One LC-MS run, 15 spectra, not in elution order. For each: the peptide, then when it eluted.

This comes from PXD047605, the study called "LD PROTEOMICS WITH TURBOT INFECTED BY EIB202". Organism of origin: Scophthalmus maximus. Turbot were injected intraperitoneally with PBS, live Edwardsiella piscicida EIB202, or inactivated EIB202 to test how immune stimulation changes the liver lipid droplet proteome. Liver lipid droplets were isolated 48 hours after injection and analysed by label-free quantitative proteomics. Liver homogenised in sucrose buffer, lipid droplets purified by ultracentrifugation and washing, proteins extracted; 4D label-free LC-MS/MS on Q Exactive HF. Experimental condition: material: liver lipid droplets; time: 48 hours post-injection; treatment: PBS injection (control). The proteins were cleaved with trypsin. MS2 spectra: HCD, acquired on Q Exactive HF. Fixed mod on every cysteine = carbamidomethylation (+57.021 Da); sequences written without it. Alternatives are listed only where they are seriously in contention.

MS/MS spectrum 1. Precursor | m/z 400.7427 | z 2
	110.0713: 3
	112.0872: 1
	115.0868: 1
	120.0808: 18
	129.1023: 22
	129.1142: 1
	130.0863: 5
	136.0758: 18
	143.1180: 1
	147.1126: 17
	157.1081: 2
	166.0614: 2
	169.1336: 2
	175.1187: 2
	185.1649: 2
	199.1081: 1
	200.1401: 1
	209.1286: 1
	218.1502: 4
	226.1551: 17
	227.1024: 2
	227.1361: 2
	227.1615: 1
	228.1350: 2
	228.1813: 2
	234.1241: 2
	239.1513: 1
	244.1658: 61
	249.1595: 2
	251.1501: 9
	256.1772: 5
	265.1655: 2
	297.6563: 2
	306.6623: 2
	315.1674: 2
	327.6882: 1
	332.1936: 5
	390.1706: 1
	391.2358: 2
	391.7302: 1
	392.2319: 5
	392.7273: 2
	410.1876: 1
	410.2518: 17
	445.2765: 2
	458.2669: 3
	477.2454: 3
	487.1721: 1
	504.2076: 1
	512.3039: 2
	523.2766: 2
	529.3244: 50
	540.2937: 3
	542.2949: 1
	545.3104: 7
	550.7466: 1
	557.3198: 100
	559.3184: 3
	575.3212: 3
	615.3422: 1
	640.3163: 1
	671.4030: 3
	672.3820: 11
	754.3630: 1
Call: RVPGFPK [0.85]
Peak assignments: {"immonium R-NH3": 112.0872, "immonium F": 120.0808, "y1-H2O": 129.1023, "a1": 129.1142, "y1-NH3": 130.0863, "y1": 147.1126, "y2-H2O": 226.1551, "y2-NH3": 227.1361, "a2": 228.1813, "b2-NH3": 239.1513, "y2": 244.1658, "b2": 256.1772, "b6(2+)": 327.6882, "y3": 391.2358, "p-NH3(2+)": 392.2319, "b4": 410.2518, "a5": 529.3244, "b5-NH3": 540.2937, "y5": 545.3104, "b5": 557.3198}
Likely co-fragmented peptide: LHPEYNINAK [z=3] - y2 218.1502, b2 251.1501, y3 332.1936, y4 445.2765, b4 477.2454, y5 559.3184
RT: 10.3 min

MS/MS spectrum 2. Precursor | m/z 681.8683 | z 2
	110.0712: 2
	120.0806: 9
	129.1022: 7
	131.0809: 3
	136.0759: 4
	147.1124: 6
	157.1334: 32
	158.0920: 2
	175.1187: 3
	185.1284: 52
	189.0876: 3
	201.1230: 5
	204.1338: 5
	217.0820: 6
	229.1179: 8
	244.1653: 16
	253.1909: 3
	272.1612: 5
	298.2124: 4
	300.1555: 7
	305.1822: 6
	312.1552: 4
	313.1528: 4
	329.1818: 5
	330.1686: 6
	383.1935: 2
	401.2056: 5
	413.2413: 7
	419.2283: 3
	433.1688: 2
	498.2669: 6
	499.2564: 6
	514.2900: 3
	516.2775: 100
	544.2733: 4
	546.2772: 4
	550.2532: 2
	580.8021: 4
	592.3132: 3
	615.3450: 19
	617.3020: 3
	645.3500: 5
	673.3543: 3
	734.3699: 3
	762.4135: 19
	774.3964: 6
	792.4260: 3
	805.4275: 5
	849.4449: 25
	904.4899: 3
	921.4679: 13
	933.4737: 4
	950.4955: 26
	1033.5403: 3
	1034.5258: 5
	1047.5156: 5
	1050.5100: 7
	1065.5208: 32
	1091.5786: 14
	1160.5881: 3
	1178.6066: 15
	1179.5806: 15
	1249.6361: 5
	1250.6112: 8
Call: LALDTSFVPNTGK [0.99]
Peak assignments: {"immonium F": 120.0806, "y1-H2O": 129.1022, "y1": 147.1124, "a2": 157.1334, "b2": 185.1284, "int(TS)": 189.0876, "int(LD-CO)": 201.1230, "y2": 204.1338, "int(DT)": 217.0820, "int(LD)": 229.1179, "b3": 298.2124, "int(ALD)": 300.1555, "y3": 305.1822, "int(LDT-H2O)": 312.1552, "int(PNT)": 313.1528, "int(LDT)": 330.1686, "int(ALDT)": 401.2056, "b4": 413.2413, "y4": 419.2283, "y5-H2O": 498.2669, "y5-NH3": 499.2564, "b5": 514.2900, "y5": 516.2775, "y11-H2O(2+)": 580.8021, "y6": 615.3450, "p-NH3(2+)": 673.3543, "y7": 762.4135, "y8": 849.4449, "y9-NH3": 933.4737, "y9": 950.4955, "y10-H2O": 1047.5156, "y10": 1065.5208, "y11-H2O": 1160.5881, "y11": 1178.6066, "y12": 1249.6361}
RT: 44.7 min

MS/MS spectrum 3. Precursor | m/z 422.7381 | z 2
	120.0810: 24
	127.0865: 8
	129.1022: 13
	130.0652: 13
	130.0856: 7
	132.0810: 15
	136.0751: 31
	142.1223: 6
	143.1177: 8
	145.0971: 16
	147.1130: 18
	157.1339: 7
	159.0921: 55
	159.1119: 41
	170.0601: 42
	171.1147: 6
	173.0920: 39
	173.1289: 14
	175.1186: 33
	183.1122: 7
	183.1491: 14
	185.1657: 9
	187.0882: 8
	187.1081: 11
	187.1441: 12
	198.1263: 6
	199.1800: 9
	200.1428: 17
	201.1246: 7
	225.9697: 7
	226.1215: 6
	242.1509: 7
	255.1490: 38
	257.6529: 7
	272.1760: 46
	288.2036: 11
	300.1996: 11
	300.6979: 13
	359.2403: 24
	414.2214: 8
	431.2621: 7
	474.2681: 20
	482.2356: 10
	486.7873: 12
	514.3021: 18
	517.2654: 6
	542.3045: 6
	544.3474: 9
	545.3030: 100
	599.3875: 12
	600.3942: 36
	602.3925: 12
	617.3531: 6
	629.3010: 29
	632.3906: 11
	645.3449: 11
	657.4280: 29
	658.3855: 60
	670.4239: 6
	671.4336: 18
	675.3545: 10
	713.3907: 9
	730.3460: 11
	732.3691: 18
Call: WLADAIR [0.99]
Peak assignments: {"immonium W": 159.0921, "y1": 175.1186, "a2": 272.1760, "y2": 288.2036, "y3": 359.2403, "p-NH3(2+)": 414.2214, "y4": 474.2681, "y5": 545.3030, "y6": 658.3855}
RT: 32.5 min

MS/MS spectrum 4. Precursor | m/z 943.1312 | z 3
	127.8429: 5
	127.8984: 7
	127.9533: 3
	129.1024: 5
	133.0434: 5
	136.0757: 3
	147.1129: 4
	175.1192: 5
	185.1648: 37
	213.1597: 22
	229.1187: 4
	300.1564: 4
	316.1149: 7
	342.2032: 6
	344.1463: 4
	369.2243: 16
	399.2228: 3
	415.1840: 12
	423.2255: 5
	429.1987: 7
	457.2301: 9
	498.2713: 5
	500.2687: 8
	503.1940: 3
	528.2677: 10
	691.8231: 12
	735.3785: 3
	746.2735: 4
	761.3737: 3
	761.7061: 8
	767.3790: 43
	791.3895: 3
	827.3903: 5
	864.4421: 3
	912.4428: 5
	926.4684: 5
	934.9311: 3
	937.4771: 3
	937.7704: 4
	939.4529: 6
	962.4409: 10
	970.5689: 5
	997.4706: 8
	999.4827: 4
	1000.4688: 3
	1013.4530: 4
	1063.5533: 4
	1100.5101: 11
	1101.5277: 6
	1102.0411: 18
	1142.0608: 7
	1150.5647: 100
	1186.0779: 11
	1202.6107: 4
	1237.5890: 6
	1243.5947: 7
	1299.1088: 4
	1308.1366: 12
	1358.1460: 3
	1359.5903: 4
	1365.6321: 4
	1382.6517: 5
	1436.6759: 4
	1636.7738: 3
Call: IVEDAPPIDLQAEAQHTSGEVEEPPR [0.99]
Peak assignments: {"y1": 175.1192, "a2": 185.1648, "b2": 213.1597, "int(VE)": 229.1187, "int(EDA)": 316.1149, "b3": 342.2032, "int(VED)": 344.1463, "y3": 369.2243, "int(VEDA)": 415.1840, "int(PPID)": 423.2255, "b4": 457.2301, "y4": 498.2713, "a5": 500.2687, "b5": 528.2677, "b16(2+)": 864.4421, "y8": 912.4428, "y17(2+)": 939.4529, "y9": 999.4827, "b10": 1063.5533, "y10": 1100.5101, "y20(2+)": 1102.0411, "y21-NH3(2+)": 1142.0608, "y21(2+)": 1150.5647, "y22(2+)": 1186.0779, "y11": 1237.5890, "y23(2+)": 1243.5947, "y24-H2O(2+)": 1299.1088, "y24(2+)": 1308.1366, "y12": 1365.6321, "y13": 1436.6759, "y15": 1636.7738}
RT: 41.1 min

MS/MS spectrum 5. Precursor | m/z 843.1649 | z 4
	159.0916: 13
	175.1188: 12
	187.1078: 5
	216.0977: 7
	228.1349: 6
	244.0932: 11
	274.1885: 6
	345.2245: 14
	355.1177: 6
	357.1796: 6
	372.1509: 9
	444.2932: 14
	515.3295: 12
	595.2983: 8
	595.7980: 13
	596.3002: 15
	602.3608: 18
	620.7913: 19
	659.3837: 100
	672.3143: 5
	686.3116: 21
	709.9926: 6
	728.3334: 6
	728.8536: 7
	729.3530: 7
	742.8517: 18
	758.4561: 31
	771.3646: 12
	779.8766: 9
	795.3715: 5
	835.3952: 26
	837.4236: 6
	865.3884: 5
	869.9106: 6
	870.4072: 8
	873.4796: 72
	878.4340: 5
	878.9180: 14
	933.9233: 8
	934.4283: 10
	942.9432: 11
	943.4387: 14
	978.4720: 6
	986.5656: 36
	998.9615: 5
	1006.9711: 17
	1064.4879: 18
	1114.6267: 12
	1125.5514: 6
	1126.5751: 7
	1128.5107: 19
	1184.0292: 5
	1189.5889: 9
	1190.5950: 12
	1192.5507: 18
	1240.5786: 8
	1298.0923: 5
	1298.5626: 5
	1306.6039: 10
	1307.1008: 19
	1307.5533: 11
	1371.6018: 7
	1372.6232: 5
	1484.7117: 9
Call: INEAYHHLFDMLGQSQQDQQLDVGSAVAVR [0.99]
Peak assignments: {"y1": 175.1188, "int(QS)": 216.0977, "b2": 228.1349, "int(NE)": 244.0932, "y2": 274.1885, "y3": 345.2245, "b3": 357.1796, "int(QQD)": 372.1509, "y4": 444.2932, "y5": 515.3295, "y6": 602.3608, "b10(2+)": 620.7913, "y7": 659.3837, "b11(2+)": 686.3116, "b18(3+)": 709.9926, "b6": 728.3334, "b12(2+)": 742.8517, "y8": 758.4561, "b13(2+)": 771.3646, "b20(3+)": 795.3715, "b14(2+)": 835.3952, "b7": 865.3884, "b15-H2O(2+)": 869.9106, "b15-NH3(2+)": 870.4072, "y9": 873.4796, "b15(2+)": 878.9180, "b16-H2O(2+)": 933.9233, "b16-NH3(2+)": 934.4283, "b16(2+)": 942.9432, "b16(2+) iso1": 943.4387, "b8": 978.4720, "y10": 986.5656, "b17(2+)": 1006.9711, "b18(2+)": 1064.4879, "y11": 1114.6267, "b9": 1125.5514, "b19(2+)": 1128.5107, "b20-NH3(2+)": 1184.0292, "b20(2+)": 1192.5507, "b10": 1240.5786, "b22-NH3(2+)": 1298.0923, "b22(2+)": 1306.6039, "b22(2+) iso1": 1307.1008, "b11": 1371.6018, "b12": 1484.7117}
RT: 59.6 min

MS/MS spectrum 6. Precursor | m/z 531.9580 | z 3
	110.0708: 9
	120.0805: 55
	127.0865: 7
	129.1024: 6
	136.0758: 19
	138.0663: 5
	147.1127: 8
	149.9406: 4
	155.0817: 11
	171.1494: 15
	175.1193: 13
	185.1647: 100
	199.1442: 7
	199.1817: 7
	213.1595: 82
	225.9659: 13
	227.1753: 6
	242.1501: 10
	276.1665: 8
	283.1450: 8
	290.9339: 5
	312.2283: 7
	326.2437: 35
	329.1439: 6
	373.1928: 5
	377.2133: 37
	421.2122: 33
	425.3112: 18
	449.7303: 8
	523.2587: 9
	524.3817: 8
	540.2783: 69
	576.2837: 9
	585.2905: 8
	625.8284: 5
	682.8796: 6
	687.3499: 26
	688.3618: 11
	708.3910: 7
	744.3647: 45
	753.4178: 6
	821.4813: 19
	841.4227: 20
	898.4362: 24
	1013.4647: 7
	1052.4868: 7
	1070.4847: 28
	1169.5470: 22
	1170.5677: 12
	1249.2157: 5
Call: VIIVVGDGPGFYTTR [0.99]
Peak assignments: {"immonium F": 120.0805, "int(GP-CO)": 127.0865, "immonium Y": 136.0758, "int(GP)": 155.0817, "int(VV-CO)": 171.1494, "y1": 175.1193, "a2": 185.1647, "int(VV)": 199.1442, "int(II-CO)": 199.1817, "b2": 213.1595, "int(II)": 227.1753, "y2": 276.1665, "int(IVV)": 312.2283, "b3": 326.2437, "int(VGDG)": 329.1439, "y3": 377.2133, "y7(2+)": 421.2122, "b4": 425.3112, "y8(2+)": 449.7303, "y4-NH3": 523.2587, "b5": 524.3817, "y4": 540.2783, "y11-H2O(2+)": 576.2837, "y11(2+)": 585.2905, "y5": 687.3499, "y6": 744.3647, "y7": 841.4227, "y8": 898.4362, "y9": 1013.4647, "y10-H2O": 1052.4868, "y10": 1070.4847, "y11": 1169.5470}
RT: 54.1 min

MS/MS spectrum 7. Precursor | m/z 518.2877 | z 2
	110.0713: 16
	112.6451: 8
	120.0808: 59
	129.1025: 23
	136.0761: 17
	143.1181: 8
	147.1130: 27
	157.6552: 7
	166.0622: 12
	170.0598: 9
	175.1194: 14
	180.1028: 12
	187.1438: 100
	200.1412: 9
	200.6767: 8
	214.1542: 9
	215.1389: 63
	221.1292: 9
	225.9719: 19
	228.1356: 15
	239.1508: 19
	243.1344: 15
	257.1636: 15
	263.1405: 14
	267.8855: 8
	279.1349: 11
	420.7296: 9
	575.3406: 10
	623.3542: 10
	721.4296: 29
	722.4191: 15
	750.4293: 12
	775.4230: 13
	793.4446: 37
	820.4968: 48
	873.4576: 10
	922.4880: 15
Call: IEAFLSDLK [0.99]
Peak assignments: {"immonium F": 120.0808, "y1-H2O": 129.1025, "y1": 147.1130, "a2": 215.1389, "b2": 243.1344, "y5": 575.3406, "y7": 793.4446, "y8": 922.4880}
RT: 46.2 min

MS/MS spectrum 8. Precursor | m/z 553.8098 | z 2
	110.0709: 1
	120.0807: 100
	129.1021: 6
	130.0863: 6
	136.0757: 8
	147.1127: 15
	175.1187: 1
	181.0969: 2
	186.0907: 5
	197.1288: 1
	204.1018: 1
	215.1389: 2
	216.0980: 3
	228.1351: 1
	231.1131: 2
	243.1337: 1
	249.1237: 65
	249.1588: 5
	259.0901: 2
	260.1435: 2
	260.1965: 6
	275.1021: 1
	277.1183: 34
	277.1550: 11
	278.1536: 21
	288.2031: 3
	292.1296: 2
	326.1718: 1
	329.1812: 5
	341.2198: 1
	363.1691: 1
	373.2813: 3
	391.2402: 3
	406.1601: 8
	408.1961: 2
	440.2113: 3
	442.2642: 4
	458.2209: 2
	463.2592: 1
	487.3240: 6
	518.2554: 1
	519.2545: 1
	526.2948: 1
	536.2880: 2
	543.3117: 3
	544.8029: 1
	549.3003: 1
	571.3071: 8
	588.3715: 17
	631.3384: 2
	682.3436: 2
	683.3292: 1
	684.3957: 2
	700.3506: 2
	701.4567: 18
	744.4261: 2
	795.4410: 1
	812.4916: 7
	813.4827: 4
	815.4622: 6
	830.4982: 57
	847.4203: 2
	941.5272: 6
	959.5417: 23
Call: FEELTNLIK [0.99]
Peak assignments: {"immonium F": 120.0807, "y1-H2O": 129.1021, "y1-NH3": 130.0863, "y1": 147.1127, "int(LT-H2O)": 197.1288, "int(LT)": 215.1389, "int(TN)": 216.0980, "int(NL)": 228.1351, "int(EL)": 243.1337, "a2": 249.1237, "int(EE)": 259.0901, "y2": 260.1965, "b2": 277.1183, "int(LTN)": 329.1812, "int(NLI)": 341.2198, "y3": 373.2813, "b3": 406.1601, "int(LTNL)": 442.2642, "int(ELTN)": 458.2209, "y4": 487.3240, "p-H2O(2+)": 544.8029, "y5": 588.3715, "y6": 701.4567, "y7-H2O": 812.4916, "y7": 830.4982, "b7": 847.4203, "y8-H2O": 941.5272, "y8": 959.5417}
RT: 48.5 min

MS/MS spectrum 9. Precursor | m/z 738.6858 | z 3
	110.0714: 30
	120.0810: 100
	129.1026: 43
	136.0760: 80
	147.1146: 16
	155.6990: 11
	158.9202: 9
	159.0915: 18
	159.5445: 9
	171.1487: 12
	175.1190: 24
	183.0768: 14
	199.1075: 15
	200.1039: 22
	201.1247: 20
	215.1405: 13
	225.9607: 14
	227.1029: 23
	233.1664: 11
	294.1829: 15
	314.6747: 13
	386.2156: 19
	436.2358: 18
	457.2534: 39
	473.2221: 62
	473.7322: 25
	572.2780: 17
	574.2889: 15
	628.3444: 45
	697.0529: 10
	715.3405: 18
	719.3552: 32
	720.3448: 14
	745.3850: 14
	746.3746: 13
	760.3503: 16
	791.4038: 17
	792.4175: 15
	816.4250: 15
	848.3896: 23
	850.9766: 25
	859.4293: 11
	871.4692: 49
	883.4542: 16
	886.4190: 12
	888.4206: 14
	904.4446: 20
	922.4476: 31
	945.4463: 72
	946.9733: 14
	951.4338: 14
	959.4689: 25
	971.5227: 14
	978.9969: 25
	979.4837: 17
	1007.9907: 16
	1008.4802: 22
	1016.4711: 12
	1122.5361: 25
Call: IMYSHLVDYFPEFDGPQR [0.99]
Peak assignments: {"immonium H": 110.0714, "immonium F": 120.0810, "immonium Y": 136.0760, "y1": 175.1190, "y4": 457.2534, "y8(2+)": 473.2221, "y5": 572.2780, "y6": 719.3552, "b6": 745.3850, "y7": 848.3896, "y8": 945.4463, "b8": 959.4689, "b9": 1122.5361}
RT: 62.4 min

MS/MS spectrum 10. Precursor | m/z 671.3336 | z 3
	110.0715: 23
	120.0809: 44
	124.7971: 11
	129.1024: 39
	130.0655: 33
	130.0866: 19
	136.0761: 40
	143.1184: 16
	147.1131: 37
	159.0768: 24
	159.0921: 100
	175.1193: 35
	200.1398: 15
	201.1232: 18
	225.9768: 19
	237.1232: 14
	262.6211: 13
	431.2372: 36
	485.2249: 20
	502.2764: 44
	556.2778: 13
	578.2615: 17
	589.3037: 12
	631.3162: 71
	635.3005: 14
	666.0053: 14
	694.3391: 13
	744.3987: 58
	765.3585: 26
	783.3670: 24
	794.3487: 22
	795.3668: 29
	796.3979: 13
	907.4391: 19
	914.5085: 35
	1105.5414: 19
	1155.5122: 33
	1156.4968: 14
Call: SEHAVTSAWEGLLEAGQAR [0.99]
Peak assignments: {"immonium H": 110.0715, "int(SA)": 159.0768, "immonium W": 159.0921, "y1": 175.1193, "int(VT)": 201.1232, "y4": 431.2372, "b9(2+)": 485.2249, "y5": 502.2764, "b11(2+)": 578.2615, "y6": 631.3162, "y7": 744.3987, "b8-H2O": 765.3585, "b8": 783.3670, "y9": 914.5085, "b11": 1155.5122}
RT: 52.4 min

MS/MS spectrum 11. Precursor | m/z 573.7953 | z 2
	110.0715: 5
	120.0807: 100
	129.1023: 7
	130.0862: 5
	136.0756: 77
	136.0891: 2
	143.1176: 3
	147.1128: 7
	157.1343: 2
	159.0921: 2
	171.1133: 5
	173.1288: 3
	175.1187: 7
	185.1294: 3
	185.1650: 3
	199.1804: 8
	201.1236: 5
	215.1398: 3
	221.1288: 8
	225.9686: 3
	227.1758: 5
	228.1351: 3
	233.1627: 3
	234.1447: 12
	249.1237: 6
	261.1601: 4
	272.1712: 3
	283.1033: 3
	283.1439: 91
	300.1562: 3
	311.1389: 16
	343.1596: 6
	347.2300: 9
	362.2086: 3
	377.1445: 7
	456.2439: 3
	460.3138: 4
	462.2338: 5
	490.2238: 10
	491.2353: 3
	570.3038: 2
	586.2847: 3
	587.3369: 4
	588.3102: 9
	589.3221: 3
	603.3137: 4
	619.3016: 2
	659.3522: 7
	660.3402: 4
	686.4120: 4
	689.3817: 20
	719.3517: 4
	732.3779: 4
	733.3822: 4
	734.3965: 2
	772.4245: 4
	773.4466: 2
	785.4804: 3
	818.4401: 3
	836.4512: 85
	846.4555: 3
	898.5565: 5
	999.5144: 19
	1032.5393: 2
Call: FYFDNLLSK [0.99]
Peak assignments: {"immonium F": 120.0807, "y1-H2O": 129.1023, "y1-NH3": 130.0862, "immonium Y": 136.0756, "y1": 147.1128, "int(LS-CO)": 173.1288, "int(LL-CO)": 199.1804, "int(LS)": 201.1236, "int(LL)": 227.1758, "int(NL)": 228.1351, "y2": 234.1447, "a2": 283.1439, "b2": 311.1389, "int(DNL)": 343.1596, "y3": 347.2300, "int(FDN)": 377.1445, "int(DNLL)": 456.2439, "y4": 460.3138, "y6": 689.3817, "y7-H2O": 818.4401, "y7": 836.4512, "y8": 999.5144}
RT: 58.6 min

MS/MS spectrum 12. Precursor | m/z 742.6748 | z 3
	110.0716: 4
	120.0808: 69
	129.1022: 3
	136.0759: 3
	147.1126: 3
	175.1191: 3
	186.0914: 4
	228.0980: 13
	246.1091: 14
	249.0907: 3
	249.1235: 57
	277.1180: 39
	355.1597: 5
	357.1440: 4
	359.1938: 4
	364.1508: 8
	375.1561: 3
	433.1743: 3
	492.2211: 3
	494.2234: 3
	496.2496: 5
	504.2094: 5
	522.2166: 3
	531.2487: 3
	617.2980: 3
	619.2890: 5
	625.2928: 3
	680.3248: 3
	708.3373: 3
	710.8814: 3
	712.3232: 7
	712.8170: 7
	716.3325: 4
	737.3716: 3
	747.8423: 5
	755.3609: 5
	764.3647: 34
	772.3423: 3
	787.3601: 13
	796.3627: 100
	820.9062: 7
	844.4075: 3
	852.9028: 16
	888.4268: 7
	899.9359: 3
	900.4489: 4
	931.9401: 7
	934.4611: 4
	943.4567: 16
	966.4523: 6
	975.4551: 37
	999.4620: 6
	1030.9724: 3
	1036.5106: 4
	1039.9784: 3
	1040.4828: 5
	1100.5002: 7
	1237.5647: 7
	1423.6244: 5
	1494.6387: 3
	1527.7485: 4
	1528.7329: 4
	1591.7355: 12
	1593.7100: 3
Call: FESSALPAGEHTNLM[Oxidation]EYASR [0.99]
Peak assignments: {"immonium H": 110.0716, "immonium F": 120.0808, "immonium Y": 136.0759, "y1": 175.1191, "int(SSA-H2O)": 228.0980, "int(SSA)": 246.1091, "a2": 249.1235, "b2": 277.1180, "int(PAGE)": 355.1597, "int(SSAL)": 359.1938, "b3": 364.1508, "b4-H2O": 433.1743, "int(PAGEH)": 492.2211, "a5": 494.2234, "y4": 496.2496, "b5-H2O": 504.2094, "b5": 522.2166, "b6-H2O": 617.2980, "y10(2+)": 619.2890, "y5": 625.2928, "y12(2+)": 712.3232, "y13(2+)": 747.8423, "y14-CH4SO(2+)": 764.3647, "y6": 772.3423, "y14-H2O(2+)": 787.3601, "y14(2+)": 796.3627, "y15-CH4SO(2+)": 820.9062, "y15-NH3(2+)": 844.4075, "y15(2+)": 852.9028, "y16(2+)": 888.4268, "y17-CH4SO(2+)": 899.9359, "y17(2+)": 931.9401, "y18-CH4SO(2+)": 943.4567, "y18-H2O(2+)": 966.4523, "y18(2+)": 975.4551, "y8": 999.4620, "y19-H2O(2+)": 1030.9724, "y9-CH4SO": 1036.5106, "y19(2+)": 1039.9784, "y19(2+) iso1": 1040.4828, "y9": 1100.5002, "y10": 1237.5647, "y12": 1423.6244, "y13": 1494.6387, "y14": 1591.7355}
RT: 28.7 min

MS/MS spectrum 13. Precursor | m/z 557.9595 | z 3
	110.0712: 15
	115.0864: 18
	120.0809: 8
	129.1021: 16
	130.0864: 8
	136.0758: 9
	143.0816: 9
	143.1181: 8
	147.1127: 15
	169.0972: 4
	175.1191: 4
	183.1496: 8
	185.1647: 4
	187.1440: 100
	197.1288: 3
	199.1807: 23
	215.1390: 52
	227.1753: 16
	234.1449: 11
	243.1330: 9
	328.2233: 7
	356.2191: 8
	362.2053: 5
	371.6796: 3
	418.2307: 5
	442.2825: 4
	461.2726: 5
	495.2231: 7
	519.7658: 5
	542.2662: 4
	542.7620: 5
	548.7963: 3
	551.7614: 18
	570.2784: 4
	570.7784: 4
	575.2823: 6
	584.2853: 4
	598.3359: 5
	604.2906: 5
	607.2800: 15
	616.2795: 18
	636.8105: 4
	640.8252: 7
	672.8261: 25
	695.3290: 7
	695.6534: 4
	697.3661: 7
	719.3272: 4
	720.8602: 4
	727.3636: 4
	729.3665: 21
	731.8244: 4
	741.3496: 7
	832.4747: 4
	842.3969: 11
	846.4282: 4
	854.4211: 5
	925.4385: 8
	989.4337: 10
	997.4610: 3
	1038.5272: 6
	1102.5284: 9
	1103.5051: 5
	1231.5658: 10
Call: TLLLELM[Oxidation]DEHVQSK [0.99]
Peak assignments: {"immonium H": 110.0712, "y1-H2O": 129.1021, "y1-NH3": 130.0864, "y1": 147.1127, "a2": 187.1440, "b2-H2O": 197.1288, "int(LL-CO)": 199.1807, "b2": 215.1390, "int(LL)": 227.1753, "y2": 234.1449, "int(LE)": 243.1330, "b3": 328.2233, "int(LLE)": 356.2191, "y3": 362.2053, "y4": 461.2726, "y8(2+)": 495.2231, "y9-CH4SO(2+)": 519.7658, "y9-H2O(2+)": 542.7620, "y9(2+)": 551.7614, "y10-CH4SO(2+)": 584.2853, "y5": 598.3359, "y10-H2O(2+)": 607.2800, "y10(2+)": 616.2795, "y11-CH4SO(2+)": 640.8252, "y11(2+)": 672.8261, "y12-CH4SO(2+)": 697.3661, "y12-NH3(2+)": 720.8602, "y6": 727.3636, "y12(2+)": 729.3665, "y7": 842.3969, "y8-CH4SO": 925.4385, "y8": 989.4337, "y9-CH4SO": 1038.5272, "y9": 1102.5284, "y10": 1231.5658}
RT: 39.0 min

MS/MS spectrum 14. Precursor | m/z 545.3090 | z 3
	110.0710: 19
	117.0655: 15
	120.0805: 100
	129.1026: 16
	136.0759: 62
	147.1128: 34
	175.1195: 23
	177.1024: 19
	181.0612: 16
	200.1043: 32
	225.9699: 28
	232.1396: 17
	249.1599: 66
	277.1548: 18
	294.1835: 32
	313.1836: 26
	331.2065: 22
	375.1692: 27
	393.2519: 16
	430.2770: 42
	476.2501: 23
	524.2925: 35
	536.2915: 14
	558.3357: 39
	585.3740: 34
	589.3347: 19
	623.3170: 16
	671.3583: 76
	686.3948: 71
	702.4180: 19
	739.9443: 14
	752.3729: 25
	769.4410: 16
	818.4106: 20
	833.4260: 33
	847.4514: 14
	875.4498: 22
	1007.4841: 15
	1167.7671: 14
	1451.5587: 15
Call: YLAQIIVM[Oxidation]GAQVVGR [0.99]
Peak assignments: {"immonium Y": 136.0759, "y1": 175.1195, "y2": 232.1396, "a2": 249.1599, "b2": 277.1548, "y3": 331.2065, "int(VM[Oxidation]GA)": 375.1692, "y4": 430.2770, "b4": 476.2501, "y5": 558.3357, "b5": 589.3347, "y7": 686.3948, "b6": 702.4180, "y8": 833.4260}
Likely co-fragmented peptide: ESGFFMVFK [z=2] - y1 147.1128, y2 294.1835, y3 393.2519, y4 524.2925, y5 671.3583, y7 875.4498
RT: 61.3 min

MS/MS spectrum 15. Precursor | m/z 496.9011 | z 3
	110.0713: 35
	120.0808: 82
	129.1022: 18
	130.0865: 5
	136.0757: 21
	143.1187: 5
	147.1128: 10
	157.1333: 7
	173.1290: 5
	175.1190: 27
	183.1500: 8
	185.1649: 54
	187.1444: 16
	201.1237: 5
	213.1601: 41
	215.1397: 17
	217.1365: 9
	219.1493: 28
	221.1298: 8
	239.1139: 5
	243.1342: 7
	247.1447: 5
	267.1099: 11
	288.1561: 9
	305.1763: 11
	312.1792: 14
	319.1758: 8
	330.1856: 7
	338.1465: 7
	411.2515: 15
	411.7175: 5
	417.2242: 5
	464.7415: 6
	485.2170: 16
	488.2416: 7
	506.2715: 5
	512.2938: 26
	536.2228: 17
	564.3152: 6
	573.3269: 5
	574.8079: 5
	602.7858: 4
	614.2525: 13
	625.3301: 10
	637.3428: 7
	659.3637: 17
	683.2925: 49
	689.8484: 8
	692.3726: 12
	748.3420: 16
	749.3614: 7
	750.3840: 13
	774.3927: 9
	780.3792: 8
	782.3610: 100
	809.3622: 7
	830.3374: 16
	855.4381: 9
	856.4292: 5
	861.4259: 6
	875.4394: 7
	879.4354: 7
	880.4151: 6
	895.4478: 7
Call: HEAFETDFTVHR [0.99]
Peak assignments: {"immonium H": 110.0713, "immonium F": 120.0808, "y1": 175.1190, "a2": 239.1139, "b2": 267.1099, "y2": 312.1792, "y5(2+)": 330.1856, "b3": 338.1465, "y3": 411.2515, "b4": 485.2170, "y4": 512.2938, "y10-H2O(2+)": 602.7858, "b5": 614.2525, "y5": 659.3637, "y6": 774.3927, "b7": 830.3374, "y7": 875.4394}
Likely co-fragmented peptide: VIVFNSCR [z=2] - b2 213.1601, y4 536.2228, y5 683.2925, y6 782.3610, y7 895.4478
RT: 19.9 min